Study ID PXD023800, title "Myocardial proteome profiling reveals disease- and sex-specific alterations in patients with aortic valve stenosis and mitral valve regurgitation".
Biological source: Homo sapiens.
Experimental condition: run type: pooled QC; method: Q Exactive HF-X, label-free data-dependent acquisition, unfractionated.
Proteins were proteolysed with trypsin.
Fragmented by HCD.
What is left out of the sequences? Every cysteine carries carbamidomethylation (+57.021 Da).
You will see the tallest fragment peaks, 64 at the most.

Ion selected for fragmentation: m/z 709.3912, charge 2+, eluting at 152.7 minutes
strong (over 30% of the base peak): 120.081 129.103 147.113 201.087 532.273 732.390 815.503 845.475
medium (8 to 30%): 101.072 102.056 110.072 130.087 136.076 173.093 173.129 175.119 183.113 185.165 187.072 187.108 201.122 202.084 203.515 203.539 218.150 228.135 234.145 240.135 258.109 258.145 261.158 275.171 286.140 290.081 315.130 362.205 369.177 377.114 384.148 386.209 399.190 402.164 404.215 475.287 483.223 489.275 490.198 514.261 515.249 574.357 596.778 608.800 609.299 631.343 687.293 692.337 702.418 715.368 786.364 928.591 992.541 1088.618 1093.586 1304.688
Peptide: ISECIIQVLQSK
Match confidence: secure, 99%
Other contenders: none in contention
Share of listed intensity explained: 30%
Backbone bonds with an ion: 11 of 11
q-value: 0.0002
Cleavage: one end was not made by the enzyme
Order not shown by the fragments: none
Matched peaks:
101.072: imm(Q)
102.056: imm(E)
129.103: y1-H2O
130.087: y1-NH3
147.113: y1
173.129: a2
183.113: b2-H2O
201.122: b2
234.145: y2
362.205: y3
377.114: internal SEC
475.287: y4
490.198: b4
574.357: y5
702.418: y6
815.503: y7
928.591: y8
1088.618: y9
1304.688: y11